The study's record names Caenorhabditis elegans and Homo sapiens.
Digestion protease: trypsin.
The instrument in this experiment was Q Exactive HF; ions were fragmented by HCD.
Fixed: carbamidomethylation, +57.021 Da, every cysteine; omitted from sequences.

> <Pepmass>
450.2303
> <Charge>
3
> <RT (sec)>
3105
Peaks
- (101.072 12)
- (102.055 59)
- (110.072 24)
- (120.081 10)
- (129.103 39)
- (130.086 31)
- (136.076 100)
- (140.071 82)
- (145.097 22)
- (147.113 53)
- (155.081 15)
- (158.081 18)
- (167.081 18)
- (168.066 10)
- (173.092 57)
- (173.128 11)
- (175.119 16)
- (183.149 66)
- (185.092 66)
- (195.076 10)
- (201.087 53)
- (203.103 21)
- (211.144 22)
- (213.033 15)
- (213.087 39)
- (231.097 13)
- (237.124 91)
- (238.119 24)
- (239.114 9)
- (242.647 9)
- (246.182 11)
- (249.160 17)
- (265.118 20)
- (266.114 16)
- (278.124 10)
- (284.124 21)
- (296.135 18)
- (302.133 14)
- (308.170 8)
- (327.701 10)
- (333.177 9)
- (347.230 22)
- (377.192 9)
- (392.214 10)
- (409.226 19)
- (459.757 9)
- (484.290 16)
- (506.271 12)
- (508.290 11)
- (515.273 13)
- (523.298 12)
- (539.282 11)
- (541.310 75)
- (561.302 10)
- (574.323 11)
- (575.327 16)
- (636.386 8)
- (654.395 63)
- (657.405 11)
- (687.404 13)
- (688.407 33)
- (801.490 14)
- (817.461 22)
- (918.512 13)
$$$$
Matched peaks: a1 at 102.055, H immonium at 110.072, y1-H2O at 129.103, y1-NH3 at 130.086, Y immonium at 136.076, internal TA-CO at 145.097, y1 at 147.113, internal TA-H2O at 155.081, internal TA at 173.092, internal AE at 201.087, a2 at 203.103, b2-H2O at 213.087, b2 at 231.097, internal TY-CO at 237.124, internal HT at 239.114, y4++ at 242.647, y2 at 246.182, internal TY at 265.118, internal GHT-H2O at 278.124, b3-H2O at 284.124, internal GHT at 296.135, b3 at 302.133, internal LGH at 308.170, y6++ at 327.701, y3 at 347.230, y7++ at 409.226, y8++ at 459.757, y4 at 484.290, y9-H2O++ at 515.273, y5-H2O at 523.298, y5 at 541.310, y6-H2O at 636.386, y6 at 654.395, y7 at 817.461, y8 at 918.512
Peptide matches:
#1 ETAETYLGHTVK, probability 99%
Mods: none | Elemental formula: C59H93N15O21 | Monoisotopic mass: 1347.6670 Da | Explained intensity: 64% | Backbone bonds with an ion: 10 of 11 | Protein match: Heat shock protein 70 (CELE_F44E5.4, G5ECU5) | Residues: 129-140 | Observed mass: 1347.669 Da